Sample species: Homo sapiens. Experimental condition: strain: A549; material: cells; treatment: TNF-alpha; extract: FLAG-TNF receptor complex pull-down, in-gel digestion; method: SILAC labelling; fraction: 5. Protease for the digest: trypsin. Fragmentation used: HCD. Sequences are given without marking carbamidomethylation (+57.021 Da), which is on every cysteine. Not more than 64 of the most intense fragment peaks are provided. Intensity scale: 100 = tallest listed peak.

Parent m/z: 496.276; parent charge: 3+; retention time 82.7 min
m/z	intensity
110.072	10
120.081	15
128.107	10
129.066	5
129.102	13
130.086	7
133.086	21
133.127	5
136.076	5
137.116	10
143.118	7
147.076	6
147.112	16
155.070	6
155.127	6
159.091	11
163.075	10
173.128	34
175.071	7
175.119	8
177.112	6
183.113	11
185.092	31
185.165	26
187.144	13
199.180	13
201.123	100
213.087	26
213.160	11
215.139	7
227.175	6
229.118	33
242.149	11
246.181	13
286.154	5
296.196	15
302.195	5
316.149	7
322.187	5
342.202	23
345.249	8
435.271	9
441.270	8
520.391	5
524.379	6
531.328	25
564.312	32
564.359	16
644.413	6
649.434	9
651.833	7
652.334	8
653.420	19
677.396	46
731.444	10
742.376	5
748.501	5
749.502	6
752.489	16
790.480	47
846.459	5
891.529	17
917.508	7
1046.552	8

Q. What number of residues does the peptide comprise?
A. 13 residues.

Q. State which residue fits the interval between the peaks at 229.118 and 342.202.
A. The separation is 113.084, consistent with leucine or isoleucine (L/I) at residue mass 113.084.

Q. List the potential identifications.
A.
1. DILVEADSLWVVK: very strong

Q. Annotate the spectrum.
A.
a2	201.12
y12-H2O^2+	677.40
y3^2+	173.13
b2	229.12
y10-H2O^2+	564.31
internal LV-CO	185.17
y4	531.33
b3	342.20
y1	147.11
y1-H2O	129.10
y2	246.18
internal IL-CO	199.18
immonium W	159.09
internal LV	213.16
y6	731.44
y3	345.25
b4	441.27
y9	1046.55
y1-NH3	130.09
internal DSL	316.15
y8	917.51
internal IL	227.18
y5	644.41
internal WV	286.15

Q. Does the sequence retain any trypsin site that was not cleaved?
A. There are none.